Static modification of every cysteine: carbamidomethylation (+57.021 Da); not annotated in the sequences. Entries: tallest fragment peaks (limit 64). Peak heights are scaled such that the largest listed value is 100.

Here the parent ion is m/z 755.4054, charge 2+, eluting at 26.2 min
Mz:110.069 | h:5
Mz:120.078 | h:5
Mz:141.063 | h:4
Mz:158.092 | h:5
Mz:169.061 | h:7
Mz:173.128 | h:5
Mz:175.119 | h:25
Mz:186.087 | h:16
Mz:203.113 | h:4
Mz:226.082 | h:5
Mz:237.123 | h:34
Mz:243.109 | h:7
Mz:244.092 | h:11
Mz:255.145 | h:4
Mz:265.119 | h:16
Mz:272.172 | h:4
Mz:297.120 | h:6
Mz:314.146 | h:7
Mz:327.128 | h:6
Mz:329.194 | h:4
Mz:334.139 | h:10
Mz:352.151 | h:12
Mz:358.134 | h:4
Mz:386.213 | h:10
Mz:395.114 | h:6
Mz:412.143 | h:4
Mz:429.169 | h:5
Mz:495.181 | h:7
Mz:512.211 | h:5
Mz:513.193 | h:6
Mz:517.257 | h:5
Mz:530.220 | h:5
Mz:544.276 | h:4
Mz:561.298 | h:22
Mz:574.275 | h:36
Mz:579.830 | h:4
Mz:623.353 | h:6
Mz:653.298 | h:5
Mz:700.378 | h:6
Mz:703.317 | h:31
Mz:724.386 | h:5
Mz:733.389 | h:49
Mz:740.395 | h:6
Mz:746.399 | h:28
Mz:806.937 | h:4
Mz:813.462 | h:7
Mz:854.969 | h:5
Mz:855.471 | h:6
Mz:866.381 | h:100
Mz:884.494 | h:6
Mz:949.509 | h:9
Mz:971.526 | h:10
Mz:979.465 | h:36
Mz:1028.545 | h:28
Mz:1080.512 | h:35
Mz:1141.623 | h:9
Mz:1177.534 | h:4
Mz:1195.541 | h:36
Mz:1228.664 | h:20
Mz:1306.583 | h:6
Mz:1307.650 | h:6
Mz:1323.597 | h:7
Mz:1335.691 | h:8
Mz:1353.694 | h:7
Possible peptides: {"TYSLGSALRPTTSR": "90%"}
Calculated monoisotopic mass: 1508.7947 Da | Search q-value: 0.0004 | Taxon: Bos taurus | Observed mass: 1508.796 Da
Annotation: 158.092: y1-NH3 | 175.119: y1 | 237.123: a2 | 265.119: b2 | 334.139: b3-H2O | 352.151: b3 | 544.276: y5-NH3 | 561.298: y5 | 579.830: y11^2 | 623.353: y12^2 | 700.378: y6-NH3 | 746.399: p-H2O^2 | 813.462: y7-NH3 | 884.494: y8-NH3 | 949.509: b9 | 971.526: y9-NH3 | 1028.545: b10-H2O | 1141.623: y11-NH3 | 1228.664: y12-NH3 | 1335.691: b13

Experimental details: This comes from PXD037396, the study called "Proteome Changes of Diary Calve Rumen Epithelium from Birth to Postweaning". The analysed material came from Bos taurus. Experimental condition: strain: Holstein; material: rumen epithelium. Digestion enzyme: trypsin. Precursors were fragmented using HCD; instrument: Q Exactive HF.